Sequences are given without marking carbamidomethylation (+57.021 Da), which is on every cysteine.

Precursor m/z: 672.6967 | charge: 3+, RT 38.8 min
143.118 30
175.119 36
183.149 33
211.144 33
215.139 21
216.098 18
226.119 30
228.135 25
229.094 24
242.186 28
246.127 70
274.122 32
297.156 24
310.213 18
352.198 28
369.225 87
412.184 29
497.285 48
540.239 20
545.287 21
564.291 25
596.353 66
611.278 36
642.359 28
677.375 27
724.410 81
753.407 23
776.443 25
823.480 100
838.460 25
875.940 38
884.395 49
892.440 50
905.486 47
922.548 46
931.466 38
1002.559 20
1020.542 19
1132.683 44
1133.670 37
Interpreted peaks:
175.119: y1
183.149: int LP-CO
211.144: int LP
226.119: int PQ
228.135: int VQ
246.127: a2
274.122: b2
297.156: int PQA
310.213: int PLV
352.198: y3-NH3
369.225: y3
412.184: int PQAD
497.285: y4
540.239: int PQADQ
596.353: y5
611.278: int PQADQA
724.410: y6
823.480: y7
884.395: b8
922.548: y8
1132.683: y10
Possible sequences:
- CLPQADQAPLVVQVQPPR (confidence 99%)
Elemental formula: C88H146N26O26S | Calculated monoisotopic mass: 2015.0622 Da | Share of listed intensity explained: 63% | Cleavages seen: 9 of 17 | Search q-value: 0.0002 | Observed mass: 2015.068 Da | Order not shown by the fragments: C1-L2, P3-A8, P9-L10

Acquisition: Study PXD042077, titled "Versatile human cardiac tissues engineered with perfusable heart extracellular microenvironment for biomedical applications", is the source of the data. The sample was sourced from Sus scrofa domesticus. Recorded for this sample: material: decellularized heart extracellular matrix hydrogel. Proteins were subjected to digestion with trypsin. Spectra from Q Exactive HF, fragmentation method HCD.